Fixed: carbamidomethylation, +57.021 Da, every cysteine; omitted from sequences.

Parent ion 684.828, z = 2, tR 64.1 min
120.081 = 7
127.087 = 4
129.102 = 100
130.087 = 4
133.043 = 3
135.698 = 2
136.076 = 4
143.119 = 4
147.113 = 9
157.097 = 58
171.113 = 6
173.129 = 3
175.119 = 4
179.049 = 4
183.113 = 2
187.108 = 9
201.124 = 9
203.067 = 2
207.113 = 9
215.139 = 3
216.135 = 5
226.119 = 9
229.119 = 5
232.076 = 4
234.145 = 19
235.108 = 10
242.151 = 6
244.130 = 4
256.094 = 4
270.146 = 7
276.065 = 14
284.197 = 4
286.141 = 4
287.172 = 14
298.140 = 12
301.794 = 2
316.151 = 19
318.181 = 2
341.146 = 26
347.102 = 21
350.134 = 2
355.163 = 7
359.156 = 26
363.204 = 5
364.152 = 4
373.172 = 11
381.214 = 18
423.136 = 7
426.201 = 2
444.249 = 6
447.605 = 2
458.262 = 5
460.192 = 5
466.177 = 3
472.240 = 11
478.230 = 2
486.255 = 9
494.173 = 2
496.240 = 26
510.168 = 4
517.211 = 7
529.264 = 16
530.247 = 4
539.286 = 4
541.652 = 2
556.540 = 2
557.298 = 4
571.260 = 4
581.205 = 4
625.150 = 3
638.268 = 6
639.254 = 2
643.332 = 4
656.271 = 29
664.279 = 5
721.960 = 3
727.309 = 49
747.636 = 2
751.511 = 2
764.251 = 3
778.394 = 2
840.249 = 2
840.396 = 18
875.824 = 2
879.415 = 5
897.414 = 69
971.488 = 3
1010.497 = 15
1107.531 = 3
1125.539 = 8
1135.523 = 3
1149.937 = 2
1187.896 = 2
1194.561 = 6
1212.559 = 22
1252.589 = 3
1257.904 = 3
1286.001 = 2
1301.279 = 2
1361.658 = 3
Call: [+43.0058]-ISDLGLACDFSK
P(correct): 99%
Competing matches: -
Mods: carbamylation on the N-terminus | Monoisotopic mass: 1367.6391 Da | Measured neutral mass: 1367.641 Da
Fragment assignments:
| m/z | ion |
|---|---|
| 147.113 | y1 |
| 234.145 | y2 |
| 381.214 | y3 |
| 496.240 | y4 |
| 656.271 | y5 |
| 727.309 | y6 |
| 840.396 | y7 |
| 897.414 | y8 |
| 1010.497 | y9 |
| 1212.559 | y11 |
| 157.097 | b1 |
| 244.130 | b2 |
| 359.156 | b3 |
| 472.240 | b4 |
| 529.264 | b5 |
| 130.087 | y1-NH3 |
| 363.204 | y3-H2O |
| 478.230 | y4-H2O |
| 638.268 | y5-H2O |
| 226.119 | b2-H2O |
| 341.146 | b3-H2O |
| 129.102 | a1 |
| 216.135 | a2 |
| 444.249 | a4 |
| 143.119 | internal-LG-CO |
| 171.113 | internal-LG |
| 201.124 | internal-DL-CO |
| 203.067 | internal-SD |
| 207.113 | internal-FS-CO |
| 229.119 | internal-DL |
| 232.076 | internal-AC |
| 235.108 | internal-FS |
| 242.151 | internal-GLA |
| 276.065 | internal-CD |
| 284.197 | internal-LGL |
| 286.141 | internal-DLG |
| 298.140 | internal-SDL-H2O |
| 316.151 | internal-SDL |
| 347.102 | internal-ACD |
| 350.134 | internal-DFS |
| 373.172 | internal-SDLG |
| 423.136 | internal-CDF |
| 494.173 | internal-ACDF |
| 510.168 | internal-CDFS |
| 120.081 | immonium F |
| 133.043 | immonium C(cam) |

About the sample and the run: The specimen is from Homo sapiens. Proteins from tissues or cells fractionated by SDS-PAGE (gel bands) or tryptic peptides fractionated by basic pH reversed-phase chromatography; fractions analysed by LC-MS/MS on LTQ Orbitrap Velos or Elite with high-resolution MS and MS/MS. Conditions of this sample: clinical group: histologically normal; time: adult; material: monocytes; extract: basic reversed-phase peptide fractionation; method: basic reversed-phase fractionation, LTQ Orbitrap Elite; fraction: 13. Proteolysis was carried out with trypsin. The fragments were produced by HCD.